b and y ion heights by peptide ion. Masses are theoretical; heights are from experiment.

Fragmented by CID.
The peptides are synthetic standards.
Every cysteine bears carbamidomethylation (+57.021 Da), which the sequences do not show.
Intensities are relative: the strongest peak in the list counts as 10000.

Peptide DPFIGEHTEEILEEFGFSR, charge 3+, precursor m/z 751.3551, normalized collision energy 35
    213.087  11 [b2]
    233.624  15 [y4++]
    262.151  610 [y2]
    360.155  321 [b3]
    371.680  133 [y6++]
    409.219  2174 [y3]
    436.201  184 [y7++]
    449.209  115 [b8++]
    466.241  5068 [y4]
    473.239  396 [b4]
    492.743  484 [y8++]
    513.730  333 [b9++]
    530.261  138 [b5]
    549.285  408 [y9++]
    578.251  1217 [b10++]
    613.309  4004 [y5]
    634.793  5020 [b11++]
    659.304  182 [b6]
    678.328  191 [y11++]
    691.335  5640 [b12++]
    728.851  761 [y12++]
    742.352  10000 [y6]
    755.857  837 [b13++]
    796.362  234 [b7]
    797.381  145 [y13++]
    820.378  7959 [b14++]
    871.394  4404 [y7]
    890.413  1206 [y15++]
    893.912  7065 [b15++]
    897.410  122 [b8]
    922.423  5688 [b16++]
    946.955  306 [y16++]
    984.479  1301 [y8]
    995.957  4336 [b17++]
    1026.453  382 [b9]
    1069.016  37 [y18++]
    1097.563  187 [y9]
    1155.495  1036 [b10]
    1226.605  97 [y10]
    1268.579  1346 [b11]
    1355.648  245 [y11]
    1381.663  386 [b12]
    1639.749  53 [b14]

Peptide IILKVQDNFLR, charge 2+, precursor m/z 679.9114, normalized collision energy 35
    227.175  1003 [b2]
    284.215  5 [b5++]
    288.203  179 [y2]
    340.259  592 [b3]
    435.271  309 [y3]
    446.238  35 [y7++]
    462.779  7 [b8++]
    468.354  613 [b4]
    510.285  3328 [y8++]
    536.313  34 [b9++]
    549.314  8823 [y4]
    566.827  10000 [y9++]
    567.423  10000 [b5]
    623.369  1246 [y10++]
    664.341  1592 [y5]
    695.481  327 [b6]
    792.400  5791 [y6]
    810.508  5479 [b7]
    891.468  8818 [y7]
    924.551  129 [b8]
    1019.563  2251 [y8]
    1071.620  127 [b9]
    1132.647  1855 [y9]
    1184.704  265 [b10]
    1245.731  29 [y10]

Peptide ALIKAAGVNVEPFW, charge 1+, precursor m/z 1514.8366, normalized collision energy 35
    426.307  59 [b4]
    449.218  765 [y3]
    497.345  523 [b5]
    568.382  1107 [b6]
    578.261  388 [y4]
    625.403  616 [b7]
    677.329  265 [y5]
    724.472  3711 [b8]
    791.372  268 [y6]
    838.515  1045 [b9]
    890.441  160 [y7]
    937.583  3870 [b10]
    947.462  333 [y8]
    1018.499  400 [y9]
    1066.625  10000 [b11]
    1089.536  421 [y10]
    1163.678  267 [b12]
    1217.631  680 [y11]
    1310.747  2045 [b13]
    1330.715  337 [y12]
    1443.799  211 [y13]

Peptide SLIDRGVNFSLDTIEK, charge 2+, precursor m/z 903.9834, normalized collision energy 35
    276.155  1190 [y2]
    314.207  387 [b3]
    389.239  1230 [y3]
    428.238  388 [b8++]
    429.234  542 [b4]
    490.287  6230 [y4]
    545.288  210 [b10++]
    583.309  419 [y10++]
    585.336  1674 [b5]
    605.314  2155 [y5]
    642.357  598 [b6]
    659.344  940 [b12++]
    689.870  10000 [y12++]
    709.867  1471 [b13++]
    718.398  942 [y6]
    741.425  2708 [b7]
    747.383  2588 [y13++]
    766.409  656 [b14++]
    803.925  1433 [y14++]
    805.430  2900 [y7]
    855.468  4084 [b8]
    860.467  2688 [y15++]
    952.499  908 [y8]
    1002.537  3279 [b9]
    1066.542  2241 [y9]
    1089.569  2476 [b10]
    1165.610  377 [y10]
    1202.653  2898 [b11]
    1222.631  1220 [y11]
    1317.680  8613 [b12]
    1378.733  659 [y12]
    1418.727  2080 [b13]
    1493.759  1499 [y13]
    1531.812  4346 [b14]
    1606.844  114 [y14]
    1660.854  3086 [b15]

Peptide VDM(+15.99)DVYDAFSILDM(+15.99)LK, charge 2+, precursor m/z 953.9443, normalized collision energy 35
    362.138  480 [b3]
    407.232  551 [y3]
    477.165  1098 [b4]
    522.259  2203 [y4]
    527.286  105 [y9++]
    576.233  2147 [b5]
    584.800  182 [y10++]
    635.343  3342 [y5]
    666.331  321 [y11++]
    715.865  142 [y12++]
    739.297  2108 [b6]
    748.427  1505 [y6]
    773.379  128 [y13++]
    835.459  7905 [y7]
    846.897  1061 [y14++]
    854.324  1296 [b7]
    904.410  732 [y15++]
    925.361  4441 [b8]
    982.528  5024 [y8]
    1053.565  3113 [y9]
    1072.429  3433 [b9]
    1159.461  620 [b10]
    1168.592  5649 [y10]
    1272.545  936 [b11]
    1331.655  10000 [y11]
    1385.629  1328 [b12]
    1430.724  955 [y12]
    1500.656  565 [b13]
    1545.750  868 [y13]
    1647.692  298 [b14]
    1692.786  48 [y14]
    1760.776  675 [b15]

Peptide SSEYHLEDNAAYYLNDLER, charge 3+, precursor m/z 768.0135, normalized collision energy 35
    304.114  880 [b3]
    304.162  880 [y2]
    323.661  44 [y5++]
    359.164  55 [b6++]
    380.203  193 [y6++]
    417.246  793 [y3]
    461.735  1172 [y7++]
    467.177  108 [b4]
    481.199  45 [b8++]
    532.273  1686 [y4]
    538.220  274 [b9++]
    543.267  2720 [y8++]
    573.739  2061 [b10++]
    578.785  420 [y9++]
    604.236  216 [b5]
    609.257  2590 [b11++]
    614.304  196 [y10++]
    646.315  10000 [y5]
    671.325  153 [y11++]
    690.789  4790 [b12++]
    717.320  358 [b6]
    728.839  420 [y12++]
    759.400  7803 [y6]
    772.320  1100 [b13++]
    793.360  412 [y13++]
    828.862  7065 [b14++]
    846.363  613 [b7]
    849.902  64 [y14++]
    885.884  803 [b15++]
    918.432  253 [y15++]
    922.463  9033 [y7]
    943.397  1600 [b16++]
    961.390  374 [b8]
    999.939  3179 [b17++]
    999.963  3179 [y16++]
    1064.461  3203 [b18++]
    1064.484  3203 [y17++]
    1075.433  358 [b9]
    1085.526  5322 [y8]
    1146.470  1107 [b10]
    1156.563  995 [y9]
    1217.507  3362 [b11]
    1227.600  127 [y10]
    1341.643  20 [y11]
    1380.570  1233 [b12]
    1543.634  145 [b13]
    1656.718  6 [b14]
    1885.787  4 [b16]

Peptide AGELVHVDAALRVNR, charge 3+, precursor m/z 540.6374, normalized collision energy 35
    175.119  85 [y1]
    258.108  924 [b3]
    289.162  36 [y2]
    304.164  6 [b6++]
    329.211  49 [y5++]
    364.730  71 [y6++]
    371.193  1202 [b4]
    388.230  157 [y3]
    400.248  6709 [y7++]
    411.211  40 [b8++]
    446.730  23 [b9++]
    457.762  1388 [y8++]
    470.261  580 [b5]
    482.248  9 [b10++]
    507.296  3511 [y9++]
    544.331  13 [y4]
    575.826  10000 [y10++]
    607.320  698 [b6]
    616.841  296 [b12++]
    625.360  6055 [y11++]
    657.415  35 [y5]
    666.375  70 [b13++]
    681.902  1886 [y12++]
    706.388  351 [b7]
    723.397  203 [b14++]
    728.453  14 [y6]
    746.423  1003 [y13++]
    774.934  272 [y14++]
    799.490  345 [y7]
    821.415  1447 [b8]
    892.452  36 [b9]
    914.517  32 [y8]
    963.489  41 [b10]
    1013.585  13 [y9]
    1076.573  20 [b11]
    1150.644  2 [y10]
    1232.675  1 [b12]

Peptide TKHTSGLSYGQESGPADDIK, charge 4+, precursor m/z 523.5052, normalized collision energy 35
    147.113  10 [y1]
    184.108  19 [b3++]
    188.116  28 [y3++]
    230.150  152 [b2]
    234.632  55 [b4++]
    242.470  321 [b7+++]
    260.197  3350 [y2]
    271.480  44 [b8+++]
    278.148  81 [b5++]
    281.148  56 [y5++]
    325.835  15 [b9+++]
    329.674  6504 [y6++]
    344.842  196 [b10+++]
    358.185  3330 [y7++]
    363.201  624 [b7++]
    367.209  91 [b3]
    375.224  538 [y3]
    387.528  1553 [b11+++]
    401.701  2944 [y8++]
    406.717  475 [b8++]
    430.542  8018 [b12+++]
    459.553  9282 [b13+++]
    488.248  1853 [b9++]
    490.251  670 [y4]
    516.759  1578 [b10++]
    530.251  85 [y10++]
    534.590  288 [b16+++]
    555.289  85 [b5]
    558.762  72 [y11++]
    561.288  586 [y5]
    572.932  1019 [b17+++]
    580.788  3206 [b11++]
    611.275  1440 [b18+++]
    612.310  115 [b6]
    621.290  49 [y18+++]
    640.294  240 [y12++]
    645.310  4006 [b12++]
    648.969  622 [b19+++]
    658.341  10000 [y6]
    688.826  3633 [b13++]
    715.362  5327 [y7]
    717.336  6460 [b14++]
    725.394  141 [b7]
    740.352  12 [y14++]
    768.862  136 [y15++]
    802.394  2852 [y8]
    812.378  100 [y16++]
    812.426  100 [b8]
    858.895  16 [b17++]
    916.408  620 [b18++]
    931.432  536 [y18++]
    931.437  536 [y9]
    975.489  17 [b9]
    1032.511  31 [b10]

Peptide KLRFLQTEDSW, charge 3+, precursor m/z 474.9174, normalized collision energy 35
    199.647  6 [b3++]
    205.097  1077 [y1]
    242.186  5 [b2]
    273.182  1 [b4++]
    292.129  197 [y2]
    329.724  29 [b5++]
    393.753  119 [b6++]
    398.287  3 [b3]
    407.156  114 [y3]
    444.277  90 [b7++]
    508.798  248 [b8++]
    536.199  13 [y4]
    545.356  8 [b4]
    566.311  1180 [b9++]
    609.828  10000 [b10++]
    637.246  20 [y5]
    647.825  159 [y10++]
    658.440  6 [b5]
    765.305  1 [y6]
    786.498  5 [b6]
    878.389  1 [y7]
    1025.457  1 [y8]

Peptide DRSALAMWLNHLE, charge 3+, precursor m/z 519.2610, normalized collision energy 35
    148.060  140 [y1]
    180.087  8 [b3++]
    199.605  25 [y3++]
    256.627  23 [y4++]
    261.145  389 [y2]
    272.135  227 [b2]
    272.148  227 [b5++]
    307.666  394 [b6++]
    313.169  841 [y5++]
    359.167  1120 [b3]
    373.187  2053 [b7++]
    398.203  1288 [y3]
    466.226  8159 [b8++]
    471.729  1921 [y7++]
    507.247  638 [y8++]
    512.246  1477 [y4]
    522.768  613 [b9++]
    543.289  614 [b5]
    563.789  45 [y9++]
    579.790  979 [b10++]
    599.308  46 [y10++]
    614.326  3687 [b6]
    625.330  6060 [y5]
    648.319  1515 [b11++]
    704.861  10000 [b12++]
    720.874  33 [y12++]
    745.366  4541 [b7]
    811.410  3455 [y6]
    931.445  1526 [b8]
    942.450  267 [y7]
    1013.487  28 [y8]
    1044.530  13 [b9]
    1158.572  1 [b10]
    1197.609  1 [y10]